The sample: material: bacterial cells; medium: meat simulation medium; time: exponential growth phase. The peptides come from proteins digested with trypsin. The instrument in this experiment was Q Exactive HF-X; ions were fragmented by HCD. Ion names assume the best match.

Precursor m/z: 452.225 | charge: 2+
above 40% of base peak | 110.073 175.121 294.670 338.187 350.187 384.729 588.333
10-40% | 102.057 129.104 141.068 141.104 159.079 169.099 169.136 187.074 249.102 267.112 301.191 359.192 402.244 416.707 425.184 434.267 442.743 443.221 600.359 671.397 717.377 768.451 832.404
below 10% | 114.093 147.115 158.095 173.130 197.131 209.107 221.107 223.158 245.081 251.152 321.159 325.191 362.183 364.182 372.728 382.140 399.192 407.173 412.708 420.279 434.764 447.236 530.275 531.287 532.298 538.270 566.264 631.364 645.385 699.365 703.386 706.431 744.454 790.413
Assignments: imm(E) 102.06, imm(H) 110.07, y(1)-NH3 158.10, a(2) 159.08, y(1) 175.12, b(2) 187.07, internal HI-CO 223.16, internal DE 245.08, internal EH-H2O 249.10, internal HI 251.15, internal EH 267.11, y(4)^2+ 294.67, y(2)-NH3 321.16, y(2) 338.19, y(5)-H2O^2+ 350.19, y(5)^2+ 359.19, internal DEH 382.14, y(6)^2+ 416.71, prec-H2O^2+ 443.22, a(5) 538.27, b(5) 566.26, y(4) 588.33, y(5)-H2O 699.37, y(5) 717.38, y(6) 832.40
Match: ADEHIYR (fairly high)
Modifications: none; Formula: C39H58N12O13; Monoisotopic mass: 902.4246 Da; Matched intensity: 58%; Peptide ends: one end was not made by the enzyme